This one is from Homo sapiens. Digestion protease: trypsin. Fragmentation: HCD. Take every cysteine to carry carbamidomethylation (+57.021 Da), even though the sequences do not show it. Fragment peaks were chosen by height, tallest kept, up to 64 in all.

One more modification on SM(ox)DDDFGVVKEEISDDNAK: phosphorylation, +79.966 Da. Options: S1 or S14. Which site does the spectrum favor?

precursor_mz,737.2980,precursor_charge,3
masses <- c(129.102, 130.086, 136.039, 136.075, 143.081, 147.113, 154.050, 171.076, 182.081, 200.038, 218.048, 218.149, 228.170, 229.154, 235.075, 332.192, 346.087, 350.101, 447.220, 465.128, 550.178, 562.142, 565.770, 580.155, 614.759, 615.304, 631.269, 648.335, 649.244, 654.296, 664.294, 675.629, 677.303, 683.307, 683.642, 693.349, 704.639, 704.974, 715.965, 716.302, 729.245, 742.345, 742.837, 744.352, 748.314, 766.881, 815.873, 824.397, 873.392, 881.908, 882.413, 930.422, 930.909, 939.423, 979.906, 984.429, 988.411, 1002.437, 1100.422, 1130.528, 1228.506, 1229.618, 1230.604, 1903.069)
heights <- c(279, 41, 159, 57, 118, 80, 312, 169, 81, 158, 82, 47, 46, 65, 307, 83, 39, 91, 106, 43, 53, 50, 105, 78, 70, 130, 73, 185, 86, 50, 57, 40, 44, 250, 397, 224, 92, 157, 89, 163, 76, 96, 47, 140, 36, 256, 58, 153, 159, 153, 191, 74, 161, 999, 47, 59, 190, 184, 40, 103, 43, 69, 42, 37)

It is on S14, making the peptide SM(ox)DDDFGVVKEEIS(ph)DDNAK. The ions b2 at 235.075, y16²⁺ at 930.909 and y17²⁺ at 988.411 fit S14 and not S1.

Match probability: 99%
Explained peaks: 147.113 y1, 218.149 y2, 332.192 y3, 447.220 y4, 729.245 y6, 1100.422 y9, 1228.506 y10, 614.759 y10²⁺, 664.294 y11²⁺, 742.345 y13²⁺, 815.873 y14²⁺, 873.392 y15²⁺, 930.909 y16²⁺, 988.411 y17²⁺, 235.075 b2, 350.101 b3, 465.128 b4, 580.155 b5, 129.102 y1-H2O, 130.086 y1-NH3, 631.269 y6-H3PO4, 744.352 y7-H3PO4, 1002.437 y9-H3PO4, 1130.528 y10-H3PO4, 565.770 y10-H3PO4²⁺, 615.304 y11-H3PO4²⁺, 693.349 y13-H3PO4²⁺, 766.881 y14-H3PO4²⁺, 824.397 y15-H3PO4²⁺, 881.908 y16-H3PO4²⁺, 939.423 y17-H3PO4²⁺, 979.906 y17-NH3²⁺, 171.076 b2-CH4SO, 562.142 b5-H2O, 704.639 precursor-H3PO4³⁺, 715.965 precursor-CH4SO³⁺, 228.170 internal-VK, 346.087 internal-DDD, 704.974 precursor-H3PO4³⁺ isotope, 716.302 precursor-CH4SO³⁺ isotope, 882.413 y16-H3PO4²⁺ isotope